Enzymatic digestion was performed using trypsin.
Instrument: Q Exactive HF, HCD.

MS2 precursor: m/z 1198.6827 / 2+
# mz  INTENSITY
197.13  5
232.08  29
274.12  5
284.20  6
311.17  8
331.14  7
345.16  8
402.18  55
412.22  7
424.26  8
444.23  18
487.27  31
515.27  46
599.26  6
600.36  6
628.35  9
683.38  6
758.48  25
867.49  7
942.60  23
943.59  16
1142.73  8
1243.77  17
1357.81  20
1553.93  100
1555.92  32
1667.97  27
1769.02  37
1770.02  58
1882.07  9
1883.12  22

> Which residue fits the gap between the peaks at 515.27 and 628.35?
The gap is 113.08, which matches leucine or isoleucine (L/I), residue mass 113.08.

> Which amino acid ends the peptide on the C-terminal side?
Lysine (K).

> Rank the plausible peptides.
AC(cam)IGIITNPVNTTVAIAAEVLKK
Certainty: 0.99

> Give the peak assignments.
{"758.48": "y7", "942.60": "y9 +AI", "1142.73": "y11 +TV", "1243.77": "y12 +T", "1357.81": "y13 +N", "1553.93": "y15 +PV", "1667.97": "y16 +N", "1769.02": "y17 +T", "232.08": "b2 +AC(cam)", "345.16": "b3 +I", "402.18": "b4 +G", "515.27": "b5 +I", "628.35": "b6 +I", "487.27": "a5", "600.36": "a6", "197.13": "internal PV", "274.12": "internal C(cam)I", "284.20": "internal IGI", "311.17": "internal NPV", "331.14": "internal C(cam)IG", "412.22": "internal TNPV", "444.23": "internal C(cam)IGI", "1770.02": "y17 13C"}

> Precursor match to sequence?
Calculated m/z 1198.6827 implies an error of 0.0 ppm.

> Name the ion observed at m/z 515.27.
For m/z 515.27, the assignment is b5: the first 5 residues (ACIGI), charge 1+.

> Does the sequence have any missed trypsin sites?
Number missed: 1, directly after K22.